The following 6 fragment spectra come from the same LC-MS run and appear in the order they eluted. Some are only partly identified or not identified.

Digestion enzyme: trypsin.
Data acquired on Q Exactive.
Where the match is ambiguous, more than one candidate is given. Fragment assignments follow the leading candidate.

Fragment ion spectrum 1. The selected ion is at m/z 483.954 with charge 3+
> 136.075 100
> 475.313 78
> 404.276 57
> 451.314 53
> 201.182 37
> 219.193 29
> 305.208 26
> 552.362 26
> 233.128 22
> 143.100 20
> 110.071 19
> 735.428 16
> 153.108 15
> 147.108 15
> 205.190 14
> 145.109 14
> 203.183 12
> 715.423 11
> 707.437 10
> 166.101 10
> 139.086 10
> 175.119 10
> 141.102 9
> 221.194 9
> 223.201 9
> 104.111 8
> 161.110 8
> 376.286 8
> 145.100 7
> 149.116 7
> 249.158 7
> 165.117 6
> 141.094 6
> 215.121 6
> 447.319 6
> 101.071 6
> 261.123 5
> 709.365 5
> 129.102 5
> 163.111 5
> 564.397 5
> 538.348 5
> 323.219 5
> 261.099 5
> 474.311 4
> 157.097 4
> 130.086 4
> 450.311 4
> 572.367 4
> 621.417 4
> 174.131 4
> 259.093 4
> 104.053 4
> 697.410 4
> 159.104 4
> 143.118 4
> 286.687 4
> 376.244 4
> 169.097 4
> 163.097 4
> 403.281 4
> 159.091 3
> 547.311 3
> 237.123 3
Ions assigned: no ion series assigned
Candidate sequences: not identified

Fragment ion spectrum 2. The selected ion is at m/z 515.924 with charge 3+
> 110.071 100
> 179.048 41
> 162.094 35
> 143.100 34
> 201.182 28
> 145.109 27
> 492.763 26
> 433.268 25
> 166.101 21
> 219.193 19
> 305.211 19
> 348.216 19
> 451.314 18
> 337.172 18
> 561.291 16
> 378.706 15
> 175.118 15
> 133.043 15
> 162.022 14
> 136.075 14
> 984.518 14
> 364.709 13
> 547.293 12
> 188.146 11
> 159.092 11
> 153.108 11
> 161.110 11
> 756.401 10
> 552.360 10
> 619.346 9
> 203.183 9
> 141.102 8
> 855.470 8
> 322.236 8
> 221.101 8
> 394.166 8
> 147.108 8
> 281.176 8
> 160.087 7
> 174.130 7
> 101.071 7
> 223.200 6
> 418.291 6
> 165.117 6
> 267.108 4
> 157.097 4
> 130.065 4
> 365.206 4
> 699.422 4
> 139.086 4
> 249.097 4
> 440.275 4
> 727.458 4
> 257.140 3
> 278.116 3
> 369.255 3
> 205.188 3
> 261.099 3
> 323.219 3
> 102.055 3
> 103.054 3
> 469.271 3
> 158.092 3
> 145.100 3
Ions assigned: 179.048 = y1; 278.116 = y2; 433.268 = b1; 619.346 = b2; 756.401 = b3; 378.706 = b3++; 855.470 = b4; 984.518 = b5; 492.763 = b5++; 561.291 = b6++; 101.071 = immonium Q; 102.055 = immonium E; 110.071 = immonium H; 133.043 = immonium C(cam); 159.092 = immonium W; 305.211 = tag ion
Candidate sequences:
1) (itraq8)-QWHVEHFVC(cam)	0.99
Mods: an iTRAQ 8-plex tag on the N-terminus and carbamidomethylation on C9
Bond coverage: 8 of 8
Stretches of unproven order: none

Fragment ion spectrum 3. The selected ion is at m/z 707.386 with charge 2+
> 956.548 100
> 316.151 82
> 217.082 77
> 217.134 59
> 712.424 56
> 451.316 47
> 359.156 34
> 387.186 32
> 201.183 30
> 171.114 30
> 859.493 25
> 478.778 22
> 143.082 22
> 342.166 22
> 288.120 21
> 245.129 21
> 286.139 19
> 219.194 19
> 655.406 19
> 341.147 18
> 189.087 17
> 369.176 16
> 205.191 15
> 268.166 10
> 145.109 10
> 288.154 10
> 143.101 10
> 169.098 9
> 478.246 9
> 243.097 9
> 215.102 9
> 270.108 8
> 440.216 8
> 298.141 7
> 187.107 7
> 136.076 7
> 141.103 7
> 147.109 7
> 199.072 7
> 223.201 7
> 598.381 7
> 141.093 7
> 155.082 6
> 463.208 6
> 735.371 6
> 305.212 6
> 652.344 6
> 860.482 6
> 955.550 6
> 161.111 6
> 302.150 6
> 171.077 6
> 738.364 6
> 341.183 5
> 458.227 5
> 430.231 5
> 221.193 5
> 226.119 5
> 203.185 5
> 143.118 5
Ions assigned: 451.316 = y1; 598.381 = y2; 655.406 = y3; 712.424 = y4; 859.493 = y5; 956.548 = y6; 478.778 = y6++; 217.082 = b2; 316.151 = b3; 387.186 = b4; 458.227 = b5; 199.072 = b2-H2O; 298.141 = b3-H2O; 369.176 = b4-H2O; 440.216 = b5-H2O; 189.087 = a2; 288.154 = a3; 430.231 = a5; 141.103 = internal-AP-CO; 143.082 = internal-AA; 143.118 = internal-VA-CO; 169.098 = internal-AP; 171.114 = internal-VA; 187.107 = internal-DV-CO; 215.102 = internal-DV; 217.134 = internal-PF-CO; 245.129 = internal-PF; 286.139 = internal-DVA; 302.150 = internal-PFG; 305.212 = tag ion
Candidate sequences:
1) TDVAAPFGGFK(itraq8)	0.99
Mods: an iTRAQ 8-plex tag on K11
Bond coverage: 9 of 10
Stretches of unproven order: T1-D2

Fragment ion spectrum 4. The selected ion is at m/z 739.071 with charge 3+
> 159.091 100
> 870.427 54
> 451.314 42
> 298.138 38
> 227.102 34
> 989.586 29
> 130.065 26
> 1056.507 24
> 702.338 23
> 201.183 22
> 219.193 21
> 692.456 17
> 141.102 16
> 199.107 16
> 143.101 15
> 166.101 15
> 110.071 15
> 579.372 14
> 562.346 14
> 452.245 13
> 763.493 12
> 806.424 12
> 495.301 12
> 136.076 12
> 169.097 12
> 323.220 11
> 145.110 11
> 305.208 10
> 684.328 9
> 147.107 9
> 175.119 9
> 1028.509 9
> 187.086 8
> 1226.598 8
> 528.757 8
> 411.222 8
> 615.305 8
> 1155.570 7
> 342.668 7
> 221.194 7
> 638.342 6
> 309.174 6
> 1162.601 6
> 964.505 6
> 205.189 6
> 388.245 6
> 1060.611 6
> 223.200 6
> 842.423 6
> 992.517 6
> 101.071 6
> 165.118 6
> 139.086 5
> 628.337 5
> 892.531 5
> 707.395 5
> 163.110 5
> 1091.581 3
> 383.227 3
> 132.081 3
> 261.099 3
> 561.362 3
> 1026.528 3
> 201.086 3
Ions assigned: no ion series assigned
Candidate sequences: unassigned

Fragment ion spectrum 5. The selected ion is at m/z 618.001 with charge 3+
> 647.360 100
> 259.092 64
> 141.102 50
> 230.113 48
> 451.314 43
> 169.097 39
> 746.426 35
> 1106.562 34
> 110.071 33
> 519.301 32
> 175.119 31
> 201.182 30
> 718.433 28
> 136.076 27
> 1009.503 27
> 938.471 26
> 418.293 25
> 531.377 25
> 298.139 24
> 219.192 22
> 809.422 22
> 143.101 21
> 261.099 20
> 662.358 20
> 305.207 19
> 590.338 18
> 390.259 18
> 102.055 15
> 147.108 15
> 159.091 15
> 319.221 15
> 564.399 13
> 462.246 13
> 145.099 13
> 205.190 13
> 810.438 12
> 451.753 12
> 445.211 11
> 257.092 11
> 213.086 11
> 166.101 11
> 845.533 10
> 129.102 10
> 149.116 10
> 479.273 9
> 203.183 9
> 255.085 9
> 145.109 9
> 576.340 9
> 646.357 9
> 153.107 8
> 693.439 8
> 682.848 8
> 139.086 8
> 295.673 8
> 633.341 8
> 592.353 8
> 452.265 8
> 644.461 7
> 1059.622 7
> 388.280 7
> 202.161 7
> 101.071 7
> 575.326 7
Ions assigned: 175.119 = y1; 462.246 = y3; 575.326 = y4; 662.358 = y5; 809.422 = y6; 938.471 = y7; 1009.503 = y8; 1106.562 = y9; 519.301 = b2; 590.338 = b3; 647.360 = b4; 746.426 = b5; 445.211 = y3-NH3; 718.433 = a5; 298.139 = internal-PAE; 102.055 = immonium E; 159.091 = immonium W
Candidate sequences:
1) (itraq8)-AE(me)AGVPAEFSIWTR	0.70

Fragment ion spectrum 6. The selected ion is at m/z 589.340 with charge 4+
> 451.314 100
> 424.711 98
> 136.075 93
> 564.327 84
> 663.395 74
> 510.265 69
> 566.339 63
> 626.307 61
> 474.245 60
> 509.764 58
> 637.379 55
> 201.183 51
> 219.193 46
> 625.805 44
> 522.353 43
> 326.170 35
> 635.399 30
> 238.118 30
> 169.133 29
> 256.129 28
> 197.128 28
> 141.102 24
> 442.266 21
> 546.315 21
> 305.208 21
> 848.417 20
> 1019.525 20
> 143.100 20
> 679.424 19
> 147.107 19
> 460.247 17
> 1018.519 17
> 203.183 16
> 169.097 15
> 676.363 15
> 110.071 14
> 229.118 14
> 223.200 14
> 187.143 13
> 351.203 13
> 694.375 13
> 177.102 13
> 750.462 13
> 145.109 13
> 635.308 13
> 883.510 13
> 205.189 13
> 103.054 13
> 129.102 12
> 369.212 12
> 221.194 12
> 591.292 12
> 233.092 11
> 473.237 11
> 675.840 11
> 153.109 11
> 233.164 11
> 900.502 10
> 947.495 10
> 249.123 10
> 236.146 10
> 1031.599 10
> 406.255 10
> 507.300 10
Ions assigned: 451.314 = y1; 522.353 = y2; 637.379 = y3; 750.462 = y4; 406.255 = b1; 507.300 = b2; 564.327 = b3; 663.395 = b4; 1031.599 = b8; 546.315 = b3-H2O; 900.502 = b7-H2O; 635.399 = a4; 238.118 = internal-PAS-H2O; 256.129 = internal-PAS; 326.170 = internal-PVE; 369.212 = internal-PASL; 473.237 = internal-PVEF; 305.208 = tag ion
Candidate sequences:
1) (itraq8)-TTGVPASLPVEFTIDAK(itraq8)	0.99
Mods: an iTRAQ 8-plex tag on the N-terminus and an iTRAQ 8-plex tag on K17
Bond coverage: 9 of 16
Stretches of unproven order: P5-L8, P9-T13